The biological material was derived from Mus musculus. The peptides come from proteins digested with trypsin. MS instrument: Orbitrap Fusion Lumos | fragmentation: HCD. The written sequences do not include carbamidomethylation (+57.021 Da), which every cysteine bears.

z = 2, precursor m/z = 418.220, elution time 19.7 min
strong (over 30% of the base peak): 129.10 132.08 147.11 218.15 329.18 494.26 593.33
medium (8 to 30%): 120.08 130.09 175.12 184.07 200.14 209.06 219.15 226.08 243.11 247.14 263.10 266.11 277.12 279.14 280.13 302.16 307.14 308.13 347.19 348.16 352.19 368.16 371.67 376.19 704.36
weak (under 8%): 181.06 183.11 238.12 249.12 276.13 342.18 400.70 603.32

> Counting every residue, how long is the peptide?
A total of 7 residues.

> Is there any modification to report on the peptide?
No, none to report.

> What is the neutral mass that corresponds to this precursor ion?
Mass (neutral) 834.425 Da, computed as (m/z − 1.00728) × 2.

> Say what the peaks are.
y1 at 147.11, y2 at 218.15, y3 at 347.19, y4 at 494.26, y5 at 593.33, b2 at 243.11, b3 at 342.18, y1-H2O at 129.10, y1-NH3 at 130.09, y2-H2O at 200.14, y3-H2O at 329.18, y6-NH3 at 704.36, y6-H2O++ at 352.19, b2-NH3 at 226.08, int VF-CO at 219.15, int VF at 247.14, int FE-CO at 249.12, int FE at 277.12, int FEA at 348.16, int VFE at 376.19, immonium F at 120.08

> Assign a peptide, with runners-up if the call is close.
#1 NQVFEAK [99%]

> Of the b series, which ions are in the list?
b2 and b3.

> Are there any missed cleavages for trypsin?
No, none.

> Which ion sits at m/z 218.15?
The ion y2 gives the peak at m/z 218.15; it corresponds to the last 2 residues (AK), charge 1+.